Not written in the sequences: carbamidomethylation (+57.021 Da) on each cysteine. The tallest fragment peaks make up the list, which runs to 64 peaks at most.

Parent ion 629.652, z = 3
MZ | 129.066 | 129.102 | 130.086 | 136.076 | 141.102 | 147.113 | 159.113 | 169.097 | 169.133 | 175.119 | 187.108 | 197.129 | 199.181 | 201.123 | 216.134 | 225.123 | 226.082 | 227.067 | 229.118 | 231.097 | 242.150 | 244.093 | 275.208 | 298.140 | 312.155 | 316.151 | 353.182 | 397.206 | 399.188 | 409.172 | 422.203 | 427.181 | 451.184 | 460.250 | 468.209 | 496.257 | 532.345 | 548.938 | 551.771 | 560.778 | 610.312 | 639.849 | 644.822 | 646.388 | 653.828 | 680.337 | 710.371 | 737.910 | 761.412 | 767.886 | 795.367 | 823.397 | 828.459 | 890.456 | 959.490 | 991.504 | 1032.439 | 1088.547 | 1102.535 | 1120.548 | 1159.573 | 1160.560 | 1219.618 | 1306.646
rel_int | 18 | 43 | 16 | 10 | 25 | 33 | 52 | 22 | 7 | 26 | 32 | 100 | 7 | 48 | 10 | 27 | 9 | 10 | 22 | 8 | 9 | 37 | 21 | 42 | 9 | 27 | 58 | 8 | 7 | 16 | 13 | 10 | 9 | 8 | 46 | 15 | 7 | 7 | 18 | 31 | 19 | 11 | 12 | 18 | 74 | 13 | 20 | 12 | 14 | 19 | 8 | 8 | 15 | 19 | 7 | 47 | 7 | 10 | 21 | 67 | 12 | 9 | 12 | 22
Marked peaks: a2 = 197.129, y11++ = 653.828, y9 = 1120.548, b3 = 353.182, SV-CO internal = 159.113, IS internal = 201.123, y8 = 991.504, b4 = 468.209, y1-H2O = 129.102, DIS-H2O internal = 298.140, QD internal = 244.093, y1 = 147.113, SV internal = 187.108, y9++ = 560.778, b2 = 225.123, DIS internal = 316.151, DI internal = 229.118, SV-H2O internal = 169.097, y11 = 1306.646, y2 = 275.208, y9-H2O = 1102.535, y12++ = 710.371, y13++ = 767.886, y7 = 890.456, y10++ = 610.312, y5 = 646.388, y9-H2O++ = 551.771, y1-NH3 = 130.086, y8++ = 496.257, y6 = 761.412, y11-H2O++ = 644.822, y10 = 1219.618, IQ internal = 242.150, b4-NH3 = 451.184, y14-NH3++ = 823.397, ET internal = 231.097, y4 = 532.345
Interpretation: [-17.0265]-QIQDISVETEDNKEKK
Match confidence: confident, 99%
Mods: cyclisation to pyroglutamate on the N-terminus | Formula: C79H131N21O32 | Share of listed intensity explained: 78% | Order taken from the database: Q1-I2, K13-E14

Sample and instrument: Material from Homo sapiens was analysed. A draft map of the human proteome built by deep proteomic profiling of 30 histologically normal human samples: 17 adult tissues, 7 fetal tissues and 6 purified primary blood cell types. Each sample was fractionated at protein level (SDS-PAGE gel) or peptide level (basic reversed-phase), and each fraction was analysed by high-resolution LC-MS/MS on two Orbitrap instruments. Experimental condition: clinical group: histologically normal; time: adult; material: gallbladder; extract: basic reversed-phase peptide fractionation; method: basic reversed-phase fractionation, LTQ Orbitrap Elite; fraction: 19. How were the ions fragmented? By HCD.